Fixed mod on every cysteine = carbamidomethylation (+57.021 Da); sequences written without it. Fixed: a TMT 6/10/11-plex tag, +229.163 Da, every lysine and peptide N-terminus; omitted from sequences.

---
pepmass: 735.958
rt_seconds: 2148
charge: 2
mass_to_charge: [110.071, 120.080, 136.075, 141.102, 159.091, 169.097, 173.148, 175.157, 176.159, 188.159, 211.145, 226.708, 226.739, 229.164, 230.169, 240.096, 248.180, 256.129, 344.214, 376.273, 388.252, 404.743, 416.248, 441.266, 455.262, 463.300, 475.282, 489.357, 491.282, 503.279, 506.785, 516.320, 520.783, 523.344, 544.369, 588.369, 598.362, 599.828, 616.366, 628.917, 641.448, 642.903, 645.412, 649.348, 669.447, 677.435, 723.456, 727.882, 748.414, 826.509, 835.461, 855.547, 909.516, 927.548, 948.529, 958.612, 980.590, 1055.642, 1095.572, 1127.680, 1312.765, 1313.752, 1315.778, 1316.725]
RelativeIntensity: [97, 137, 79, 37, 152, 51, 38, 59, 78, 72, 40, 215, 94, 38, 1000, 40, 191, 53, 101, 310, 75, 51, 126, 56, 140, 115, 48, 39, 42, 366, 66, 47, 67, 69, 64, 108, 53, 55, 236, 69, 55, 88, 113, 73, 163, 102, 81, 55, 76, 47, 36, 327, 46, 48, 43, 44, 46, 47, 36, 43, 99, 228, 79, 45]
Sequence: WSIPITKPA
Est. probability: 99%
Modified residues: only the fixed ones | Residues the ladder does not order: P4-I5, P8-A9
Annotated peaks:
230.17 whole tag
503.28 b(2)
855.55 y(6)
616.37 b(3)
669.45 PITK internal
159.09 imm(W)
416.25 b(1)
645.41 y(4)
588.37 a(3)
642.90 b(7)^2+
388.25 a(1)
544.37 y(3)
598.36 b(3)-H2O
169.10 y(2)-H2O
475.28 a(2)
927.55 b(6)
826.51 b(5)
Probably mixed in: NFTGVSLFK [z=2] - y(1) 376.27, b(2) 491.28, y(2) 523.34, b(4) 649.35, y(4) 723.46, b(5) 748.41, b(6) 835.46, b(7) 948.53, y(7) 980.59

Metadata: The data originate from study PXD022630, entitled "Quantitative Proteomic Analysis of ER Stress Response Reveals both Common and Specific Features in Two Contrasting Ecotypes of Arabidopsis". The sample was taken from Arabidopsis thaliana. The study compares the proteome response to endoplasmic reticulum stress, induced by tunicamycin, in seedlings of two Arabidopsis ecotypes (Col and Ler) differing in stress sensitivity, with a bzip28 bzip60 double mutant in the Col background as a further control. Untreated and treated seedlings were analysed in three biological replicates using TMT isobaric labelling, so each run holds a mix of conditions. The sample: material: whole seedlings. The protease here was trypsin. The spectra come from Q Exactive, and fragmentation was by HCD.